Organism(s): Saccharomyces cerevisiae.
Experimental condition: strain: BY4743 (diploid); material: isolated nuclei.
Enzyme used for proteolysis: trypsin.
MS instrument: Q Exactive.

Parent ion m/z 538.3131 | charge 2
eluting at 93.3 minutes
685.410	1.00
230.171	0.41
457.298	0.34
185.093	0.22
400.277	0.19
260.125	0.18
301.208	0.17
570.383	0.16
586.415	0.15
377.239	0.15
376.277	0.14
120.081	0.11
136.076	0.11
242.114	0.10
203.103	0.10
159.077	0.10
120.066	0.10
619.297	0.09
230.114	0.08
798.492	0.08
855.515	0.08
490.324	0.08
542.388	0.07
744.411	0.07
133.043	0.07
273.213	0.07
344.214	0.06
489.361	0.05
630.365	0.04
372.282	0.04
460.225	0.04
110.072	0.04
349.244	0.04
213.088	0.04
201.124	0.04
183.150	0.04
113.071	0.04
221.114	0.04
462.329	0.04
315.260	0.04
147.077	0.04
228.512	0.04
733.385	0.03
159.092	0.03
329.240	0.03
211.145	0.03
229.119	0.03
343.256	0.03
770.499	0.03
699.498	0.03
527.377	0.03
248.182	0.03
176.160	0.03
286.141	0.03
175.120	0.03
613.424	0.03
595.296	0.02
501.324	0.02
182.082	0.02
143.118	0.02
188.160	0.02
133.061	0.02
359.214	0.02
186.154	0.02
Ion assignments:
mz,ion
120.066,y1 +T
221.114,y2 +T
301.208,b1 +[+229.1629]-A
400.277,b2 +V
457.298,b3 +G
570.383,b4 +I
685.410,b5 +D
798.492,b6 +L
855.515,b7 +G
203.103,y2-18
260.125,y3-18
273.213,a1
372.282,a2
542.388,a4
770.499,a6
159.077,internal-GT
201.124,internal-ID-28
229.119,internal-ID
286.141,internal-GID
230.171,tag ion
Interpretation: [+229.1629]-AVGIDLGTT
Conf.: almost certain
Alternatives: none close
Formula: C44[13C]4H83N10[15N]O16; Monoisotopic mass: 1074.6124 Da; Precursor mass error: -0.7 ppm; Termini: one end was not made by the enzyme